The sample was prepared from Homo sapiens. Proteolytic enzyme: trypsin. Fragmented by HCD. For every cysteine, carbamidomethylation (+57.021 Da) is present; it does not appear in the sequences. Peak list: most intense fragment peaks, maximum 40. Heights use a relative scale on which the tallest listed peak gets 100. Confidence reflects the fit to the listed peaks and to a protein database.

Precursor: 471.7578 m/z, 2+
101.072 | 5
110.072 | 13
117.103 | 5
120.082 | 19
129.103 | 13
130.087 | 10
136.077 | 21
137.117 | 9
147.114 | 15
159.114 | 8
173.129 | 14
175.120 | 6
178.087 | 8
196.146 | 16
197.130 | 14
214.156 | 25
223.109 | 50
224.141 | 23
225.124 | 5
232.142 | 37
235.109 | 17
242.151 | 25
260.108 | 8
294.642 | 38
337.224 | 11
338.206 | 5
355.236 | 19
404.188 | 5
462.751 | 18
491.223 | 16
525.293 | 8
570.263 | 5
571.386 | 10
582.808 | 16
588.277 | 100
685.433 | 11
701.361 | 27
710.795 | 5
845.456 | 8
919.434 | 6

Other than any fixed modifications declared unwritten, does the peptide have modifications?
Yes. What should be reported: deamidation on N7.

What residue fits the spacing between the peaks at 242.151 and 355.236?
The interval measures 113.085 and matches leucine or isoleucine (L/I), residue mass 113.084.

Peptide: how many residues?
It has 9 residues.

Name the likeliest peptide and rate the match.
1) QLLPSGN[+0.9840]GR 99%

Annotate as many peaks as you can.
101.07 → a1
175.12 → y1
214.16 → a2
224.14 → b2-18
225.12 → b2-17
232.14 → y2
242.15 → b2
294.64 → y6(2+)
337.22 → b3-18
338.21 → b3-17
355.24 → b3
404.19 → y4
462.75 → precursor-18(2+)
491.22 → y5
570.26 → y6-18
588.28 → y6
701.36 → y7